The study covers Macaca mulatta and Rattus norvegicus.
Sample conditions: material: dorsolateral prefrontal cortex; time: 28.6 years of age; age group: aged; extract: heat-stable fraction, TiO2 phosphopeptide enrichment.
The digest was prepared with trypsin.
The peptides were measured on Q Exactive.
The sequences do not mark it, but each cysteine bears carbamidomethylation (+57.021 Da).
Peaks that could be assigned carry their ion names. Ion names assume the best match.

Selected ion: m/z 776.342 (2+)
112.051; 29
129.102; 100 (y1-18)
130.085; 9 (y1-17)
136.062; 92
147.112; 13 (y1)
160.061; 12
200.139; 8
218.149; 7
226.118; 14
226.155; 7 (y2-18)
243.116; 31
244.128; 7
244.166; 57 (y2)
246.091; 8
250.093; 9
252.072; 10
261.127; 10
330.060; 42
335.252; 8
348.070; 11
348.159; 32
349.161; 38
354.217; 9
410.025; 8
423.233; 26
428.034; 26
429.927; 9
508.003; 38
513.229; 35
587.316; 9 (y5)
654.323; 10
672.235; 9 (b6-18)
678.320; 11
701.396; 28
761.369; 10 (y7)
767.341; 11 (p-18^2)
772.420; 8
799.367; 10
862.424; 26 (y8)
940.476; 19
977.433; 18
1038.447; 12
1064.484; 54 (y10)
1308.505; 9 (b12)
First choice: EDDKSDTSSSQQPK
Chance of being right: 0.90
Modifications: none | Monoisotopic mass: 1550.6696 Da | Cleavages seen: 6 of 13 | Measured neutral mass: 1550.669 Da